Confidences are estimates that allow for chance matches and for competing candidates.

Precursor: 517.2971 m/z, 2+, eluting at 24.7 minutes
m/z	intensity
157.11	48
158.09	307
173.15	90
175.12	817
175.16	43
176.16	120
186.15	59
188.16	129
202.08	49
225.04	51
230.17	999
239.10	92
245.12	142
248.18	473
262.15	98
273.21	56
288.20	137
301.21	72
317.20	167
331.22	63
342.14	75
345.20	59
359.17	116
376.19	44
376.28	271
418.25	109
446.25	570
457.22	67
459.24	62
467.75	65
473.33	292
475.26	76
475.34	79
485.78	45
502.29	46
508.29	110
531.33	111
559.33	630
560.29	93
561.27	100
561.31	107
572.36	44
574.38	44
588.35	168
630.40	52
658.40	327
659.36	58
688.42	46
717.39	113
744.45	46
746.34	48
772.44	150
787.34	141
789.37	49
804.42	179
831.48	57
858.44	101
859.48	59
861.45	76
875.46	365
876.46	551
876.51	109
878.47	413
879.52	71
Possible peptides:
1. (+229.16)-SEIVNSR: secure, 99%
Formula: C40[13C]4H77N12[15N]O15
Calculated mass: 1032.5767 Da
Precursor mass error: +2.9 ppm
Backbone bonds with an ion: 6 of 6
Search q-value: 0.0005
Protein: Transmembrane protein 43 (Tmem43, Q9DBS1)
Position in protein: 153-159
Order not fixed by the main ion series: none
Peak assignments:
175.12: y1
262.15: y2
376.19: y3
475.26: y4
588.35: y5
717.39: y6
317.20: b1
446.25: b2
559.33: b3
658.40: b4
772.44: b5
859.48: b6
157.11: y1-H2O
158.09: y1-NH3
245.12: y2-NH3
359.17: y3-NH3
418.25: a2
531.33: a3
630.40: a4
744.45: a5
831.48: a6
508.29: parent-H2O^2+
230.17: cleaved tag

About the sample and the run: Material from Mus musculus was analysed. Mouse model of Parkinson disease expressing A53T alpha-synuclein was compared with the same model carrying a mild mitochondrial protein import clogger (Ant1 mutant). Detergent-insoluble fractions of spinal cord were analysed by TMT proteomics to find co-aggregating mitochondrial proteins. Sample conditions: material: spinal cord, Triton X-100 insoluble fraction; extract: 0.5% Triton X-100 insoluble fraction. Protease for the digest: trypsin. Run on Orbitrap Fusion Lumos.